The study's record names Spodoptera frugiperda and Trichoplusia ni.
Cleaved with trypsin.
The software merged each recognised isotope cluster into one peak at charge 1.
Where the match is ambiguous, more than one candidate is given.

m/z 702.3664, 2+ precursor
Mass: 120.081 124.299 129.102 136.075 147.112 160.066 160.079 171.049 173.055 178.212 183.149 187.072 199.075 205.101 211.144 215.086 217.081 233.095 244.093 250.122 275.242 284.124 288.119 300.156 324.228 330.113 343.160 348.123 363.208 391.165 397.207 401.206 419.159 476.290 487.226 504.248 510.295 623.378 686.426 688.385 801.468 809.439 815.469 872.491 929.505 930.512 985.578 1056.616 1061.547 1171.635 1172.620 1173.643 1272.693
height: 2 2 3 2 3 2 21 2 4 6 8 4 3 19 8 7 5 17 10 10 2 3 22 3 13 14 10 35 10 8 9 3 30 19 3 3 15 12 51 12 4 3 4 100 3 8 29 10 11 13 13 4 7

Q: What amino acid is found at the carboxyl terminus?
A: Lysine, K.

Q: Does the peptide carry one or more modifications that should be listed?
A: No, none.

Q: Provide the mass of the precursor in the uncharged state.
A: It is 1402.718 Da, since (m/z − 1.00728) × 2 gives that value.

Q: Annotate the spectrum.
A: y1 +K (147.11), y2 +C (250.12), y3 +L (363.21), y4 +L (476.29), y6 +PI (686.43), y7 +E (815.47), y8 +G (872.49), y9 +I (985.58), y10 +A (1056.62), y11 +D (1171.64), y12 +T (1272.69), b2 +MT (233.10), b3 +D (348.12), b4 +A (419.16), y1-H2O (129.10), b2-H2O (215.09), b3-H2O (330.11), a2 (205.10), a4 (391.17), internal PI-CO (183.15), internal DA (187.07), internal PI (211.14), internal TD (217.08), internal GEP (284.12), internal TDA (288.12), internal DAI (300.16), internal PIL (324.23), internal IGEP (397.21), internal TDAI (401.21)

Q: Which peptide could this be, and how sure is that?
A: MTDAIGEPILLCK (confidence 99%)